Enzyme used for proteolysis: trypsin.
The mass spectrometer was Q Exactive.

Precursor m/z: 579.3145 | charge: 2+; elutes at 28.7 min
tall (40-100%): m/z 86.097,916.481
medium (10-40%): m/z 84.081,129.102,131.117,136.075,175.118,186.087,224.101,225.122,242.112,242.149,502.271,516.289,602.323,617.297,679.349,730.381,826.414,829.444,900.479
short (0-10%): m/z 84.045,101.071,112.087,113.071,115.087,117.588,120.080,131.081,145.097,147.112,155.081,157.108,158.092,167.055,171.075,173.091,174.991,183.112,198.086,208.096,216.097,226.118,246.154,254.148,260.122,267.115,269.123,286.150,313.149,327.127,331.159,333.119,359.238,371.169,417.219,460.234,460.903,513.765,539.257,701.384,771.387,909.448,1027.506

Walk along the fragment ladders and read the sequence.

The precursor at m/z 579.3145, charge 2+, has a neutral mass of 1156.614 Da.

y series, read from the C-terminus, starting from water plus a proton (19.018):
y1 175.118: +156.100 = R
y2 246.154: +71.036 = A
y3 359.238: +113.084 = L/I
y5 602.323: +243.085 = maybe D + Q, or E + N, or G + W; order not shown
y6 701.384: +99.061 = V
y7 829.444: +128.060 = Q
y8 916.481: +87.037 = S
MH+ - last y ion: 241.14 = maybe L/I + Q; order not shown

The steps fix <241.14>SQV<243.085>LAR, where a mass stands for residues that they leave open. L = Leu or Ile.

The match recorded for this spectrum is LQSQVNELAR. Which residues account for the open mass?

LQ accounts for the 241.14 gap (calc. 241.143).
NE accounts for the 243.085 gap (calc. 243.086).
The whole peptide comes to 1156.620 Da, against 1156.614 measured.

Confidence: very strong
Fragment assignments: immonium E-H2O at 84.045, immonium L/I at 86.097, immonium Q at 101.071, immonium R-NH3 at 112.087, y1-H2O at 157.108, y1-NH3 at 158.092, y1 at 175.118, b2-NH3 at 225.122, b2 at 242.149, y2 at 246.154, y3 at 359.238, y9-H2O^2 at 513.765, y5 at 602.323, y6 at 701.384, y7 at 829.444, y8 at 916.481, y9-NH3 at 1027.506